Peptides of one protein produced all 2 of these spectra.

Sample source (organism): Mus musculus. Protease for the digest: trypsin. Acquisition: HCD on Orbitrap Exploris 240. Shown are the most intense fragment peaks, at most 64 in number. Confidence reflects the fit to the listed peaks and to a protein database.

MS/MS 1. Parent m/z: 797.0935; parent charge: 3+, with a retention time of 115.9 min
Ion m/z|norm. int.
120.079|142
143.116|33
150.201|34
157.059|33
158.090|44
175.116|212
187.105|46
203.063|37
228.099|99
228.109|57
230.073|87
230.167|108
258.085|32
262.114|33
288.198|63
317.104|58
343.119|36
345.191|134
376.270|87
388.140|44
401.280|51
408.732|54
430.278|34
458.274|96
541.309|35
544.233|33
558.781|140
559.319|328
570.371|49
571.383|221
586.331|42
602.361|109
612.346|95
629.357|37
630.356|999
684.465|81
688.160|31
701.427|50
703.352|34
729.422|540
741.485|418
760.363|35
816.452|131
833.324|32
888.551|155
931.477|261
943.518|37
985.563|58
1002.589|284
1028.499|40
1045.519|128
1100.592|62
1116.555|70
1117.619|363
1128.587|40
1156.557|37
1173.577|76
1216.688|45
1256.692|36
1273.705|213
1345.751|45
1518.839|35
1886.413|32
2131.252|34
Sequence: (+229.16)-DLTAVSN(+0.98)NAGVDNFGLGLLLR
Probability: 0.98
Other candidates: none
Fragment matches:
  120.079 imm(F)
  158.090 y1-NH3
  175.116 y1
  187.105 internal VS
  203.063 internal SN(+0.98)
  230.073 internal N(+0.98)N
  230.167 whole tag
  262.114 internal NF
  288.198 y2
  317.104 internal SN(+0.98)N
  345.191 b1
  388.140 internal SN(+0.98)NA
  401.280 y3
  430.278 a2
  458.274 b2
  541.309 b3-H2O
  559.319 b3
  571.383 y5
  602.361 a4
  612.346 b4-H2O
  630.356 b4
  684.465 y6
  701.427 a5
  729.422 b5
  741.485 y7
  816.452 b6
  888.551 y8
  931.477 b7
  985.563 y9-NH3
  1002.589 y9
  1028.499 b8-NH3
  1045.519 b8
  1100.592 y10-NH3
  1116.555 b9
  1117.619 y10
  1156.557 b10-NH3
  1173.577 b10
  1216.688 y11
  1273.705 y12

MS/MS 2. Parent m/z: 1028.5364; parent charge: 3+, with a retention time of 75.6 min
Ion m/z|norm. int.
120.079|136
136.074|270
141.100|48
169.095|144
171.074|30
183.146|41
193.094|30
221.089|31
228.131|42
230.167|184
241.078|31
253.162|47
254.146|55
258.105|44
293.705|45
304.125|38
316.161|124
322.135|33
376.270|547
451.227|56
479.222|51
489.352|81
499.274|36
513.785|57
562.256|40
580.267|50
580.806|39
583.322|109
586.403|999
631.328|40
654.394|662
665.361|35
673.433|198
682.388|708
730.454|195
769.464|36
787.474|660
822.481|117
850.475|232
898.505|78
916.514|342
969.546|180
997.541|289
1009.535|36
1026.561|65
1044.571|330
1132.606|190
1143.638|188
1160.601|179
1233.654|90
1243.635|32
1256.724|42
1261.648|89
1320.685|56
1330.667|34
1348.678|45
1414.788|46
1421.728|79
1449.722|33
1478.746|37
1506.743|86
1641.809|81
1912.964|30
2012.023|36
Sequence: IRAGGAGVPAFYTSTGYGTLVQEGGSPIK(+229.16)
Probability: 0.99
Other candidates: none
Fragment matches:
  120.079 imm(F)
  136.074 imm(Y)
  141.100 internal PA-CO
  169.095 internal PA
  193.094 internal GY-CO
  221.089 internal GY
  228.131 internal VQ
  230.167 whole tag
  253.162 b2-NH3
  254.146 internal GVP
  258.105 internal QE
  293.705 y3++
  304.125 internal TGY-H2O
  316.161 internal PAF
  322.135 internal TGY
  376.270 y1
  479.222 internal PAFY
  489.352 y2
  499.274 b11++
  513.785 y8-H2O++
  580.267 internal PAFYT
  580.806 b12++
  583.322 b7
  586.403 y3
  631.328 b13++
  654.394 a8
  665.361 b8-NH3
  673.433 y4
  682.388 b8
  730.454 y5
  769.464 y6-H2O
  787.474 y6
  822.481 a10
  850.475 b10
  898.505 y7-H2O
  916.514 y7
  969.546 a11
  997.541 b11
  1026.561 y8-H2O
  1044.571 y8
  1132.606 a12
  1143.638 y9
  1160.601 b12
  1233.654 a13
  1243.635 b13-H2O
  1256.724 y10
  1261.648 b13
  1320.685 a14
  1330.667 b14-H2O
  1348.678 b14
  1414.788 y12
  1421.728 a15
  1449.722 b15
  1478.746 a16
  1506.743 b16

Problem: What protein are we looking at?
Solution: Succinyl-CoA:3-ketoacid coenzyme A transferase 1, mitochondrial (Oxct1, Q9D0K2).

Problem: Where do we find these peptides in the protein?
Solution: DLTAVSNNAGVDNFGLGLLLR (84-104), IRAGGAGVPAFYTSTGYGTLVQEGGSPIK (145-173).

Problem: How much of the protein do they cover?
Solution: Coverage 10% (50/520 residues).